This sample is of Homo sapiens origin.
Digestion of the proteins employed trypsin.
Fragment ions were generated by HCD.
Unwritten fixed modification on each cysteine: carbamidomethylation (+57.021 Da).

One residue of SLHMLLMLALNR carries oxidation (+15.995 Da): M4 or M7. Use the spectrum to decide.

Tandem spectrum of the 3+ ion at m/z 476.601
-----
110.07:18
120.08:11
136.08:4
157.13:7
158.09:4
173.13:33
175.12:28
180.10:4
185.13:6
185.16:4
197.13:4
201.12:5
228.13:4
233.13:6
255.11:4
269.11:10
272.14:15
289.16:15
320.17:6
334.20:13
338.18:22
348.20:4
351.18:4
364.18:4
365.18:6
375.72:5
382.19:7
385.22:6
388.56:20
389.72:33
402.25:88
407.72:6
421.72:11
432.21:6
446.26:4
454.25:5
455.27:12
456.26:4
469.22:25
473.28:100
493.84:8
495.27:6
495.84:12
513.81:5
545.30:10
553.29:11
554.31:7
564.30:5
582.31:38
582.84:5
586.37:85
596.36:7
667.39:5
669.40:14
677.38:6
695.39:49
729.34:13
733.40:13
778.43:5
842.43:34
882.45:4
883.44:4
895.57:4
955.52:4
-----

Compatible with b4 at 469.22, b5 at 582.31 and b6 at 695.39: M7. Not compatible: M4. With the modification at M7, the peptide reads SLHMLLM[+15.9949]LALNR.

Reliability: 99%
Peak assignments:
- 175.12: y1
- 289.16: y2
- 402.25: y3
- 473.28: y4
- 586.37: y5
- 733.40: y6
- 201.12: b2
- 338.18: b3
- 469.22: b4
- 582.31: b5
- 695.39: b6
- 348.20: b6^2
- 842.43: b7
- 421.72: b7^2
- 955.52: b8
- 158.09: y1-17
- 272.14: y2-17
- 385.22: y3-17
- 456.26: y4-17
- 669.40: y6-64
- 895.57: y8-64
- 320.17: b3-18
- 564.30: b5-18
- 677.38: b6-18
- 778.43: b7-64
- 173.13: a2
- 554.31: a5
- 667.39: a6
- 455.27: precursor-64^3
- 157.13: internal LA-28
- 185.13: internal LA
- 228.13: internal LN
- 269.11: internal HM
- 382.19: internal LHM
- 495.27: internal LHML
- 110.07: immonium H